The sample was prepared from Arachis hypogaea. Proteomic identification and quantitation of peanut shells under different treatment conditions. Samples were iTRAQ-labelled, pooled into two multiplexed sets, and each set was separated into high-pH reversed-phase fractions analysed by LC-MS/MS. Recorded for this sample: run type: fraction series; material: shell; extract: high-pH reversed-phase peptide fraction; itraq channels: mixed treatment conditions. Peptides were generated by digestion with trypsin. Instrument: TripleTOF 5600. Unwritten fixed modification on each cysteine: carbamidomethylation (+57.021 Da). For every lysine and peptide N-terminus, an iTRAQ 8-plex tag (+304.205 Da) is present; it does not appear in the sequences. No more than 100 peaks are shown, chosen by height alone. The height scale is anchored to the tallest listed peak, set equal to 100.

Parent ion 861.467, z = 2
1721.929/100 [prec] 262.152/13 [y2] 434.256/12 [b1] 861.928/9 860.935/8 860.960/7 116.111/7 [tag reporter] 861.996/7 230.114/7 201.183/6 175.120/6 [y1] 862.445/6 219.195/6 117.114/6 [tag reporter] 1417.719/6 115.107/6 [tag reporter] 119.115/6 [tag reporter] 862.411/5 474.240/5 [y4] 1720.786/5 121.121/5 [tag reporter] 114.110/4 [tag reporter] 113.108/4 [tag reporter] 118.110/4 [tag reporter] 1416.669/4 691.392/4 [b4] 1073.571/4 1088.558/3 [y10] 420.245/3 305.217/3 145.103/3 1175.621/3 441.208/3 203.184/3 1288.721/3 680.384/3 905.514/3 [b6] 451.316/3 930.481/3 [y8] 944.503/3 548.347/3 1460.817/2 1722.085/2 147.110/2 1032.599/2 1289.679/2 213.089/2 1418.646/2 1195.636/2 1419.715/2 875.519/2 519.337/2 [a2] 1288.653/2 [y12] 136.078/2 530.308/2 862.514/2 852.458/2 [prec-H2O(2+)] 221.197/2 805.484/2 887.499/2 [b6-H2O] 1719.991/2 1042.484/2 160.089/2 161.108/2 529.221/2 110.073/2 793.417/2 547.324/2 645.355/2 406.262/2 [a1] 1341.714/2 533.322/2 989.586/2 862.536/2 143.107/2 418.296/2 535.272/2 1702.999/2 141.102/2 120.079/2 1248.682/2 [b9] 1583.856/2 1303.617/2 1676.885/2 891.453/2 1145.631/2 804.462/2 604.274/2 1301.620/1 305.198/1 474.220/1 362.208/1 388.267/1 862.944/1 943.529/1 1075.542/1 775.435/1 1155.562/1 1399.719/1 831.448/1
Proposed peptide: ELSGTLLTEPDSR
Estimated confidence: 99%
Also possible: none in contention
Mods: only the fixed ones; Elemental formula: C66[13C]7H124N19[15N]O27; Theoretical neutral mass: 1720.9150 Da; Order not fixed by the main ion series: L2-S3, L7-E9, P10-D11